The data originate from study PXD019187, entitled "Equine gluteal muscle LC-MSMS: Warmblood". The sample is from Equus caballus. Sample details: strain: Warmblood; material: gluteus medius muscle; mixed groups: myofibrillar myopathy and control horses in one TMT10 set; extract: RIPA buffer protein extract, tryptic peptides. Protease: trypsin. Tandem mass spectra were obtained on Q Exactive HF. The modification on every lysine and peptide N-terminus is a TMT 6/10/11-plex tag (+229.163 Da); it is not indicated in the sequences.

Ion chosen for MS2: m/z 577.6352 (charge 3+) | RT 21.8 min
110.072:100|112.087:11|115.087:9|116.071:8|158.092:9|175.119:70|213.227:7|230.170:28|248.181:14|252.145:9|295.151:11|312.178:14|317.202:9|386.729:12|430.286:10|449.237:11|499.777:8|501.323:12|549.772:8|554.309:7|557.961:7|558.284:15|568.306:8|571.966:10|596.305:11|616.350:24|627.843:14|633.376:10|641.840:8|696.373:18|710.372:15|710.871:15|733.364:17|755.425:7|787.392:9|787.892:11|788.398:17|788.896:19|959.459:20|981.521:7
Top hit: SIADRPEHFHHR [99%]
Mods: only the fixed ones; Calculated monoisotopic mass: 1729.8964 Da; Share of listed intensity explained: 75%; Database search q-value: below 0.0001; Observed mass: 1729.884 Da; Order not fixed by the main ion series: P6-E7
Peaks accounted for:
  110.07 immonium H
  112.09 immonium R-NH3
  158.09 y(1)-NH3
  175.12 y(1)
  230.17 whole tag
  295.15 y(2)-NH3
  312.18 y(2)
  317.20 b(1)
  386.73 b(5)++
  430.29 b(2)
  449.24 y(3)
  499.78 b(7)++
  501.32 b(3)
  549.77 y(8)-NH3++
  558.28 y(8)++
  568.31 b(8)++
  571.97 parent-NH3+++
  596.31 y(4)
  616.35 b(4)
  641.84 b(9)++
  710.37 b(10)++
  710.87 b(10)++ iso1
  733.36 y(5)
  755.43 b(5)-NH3
  959.46 y(7)
  981.52 b(7)-NH3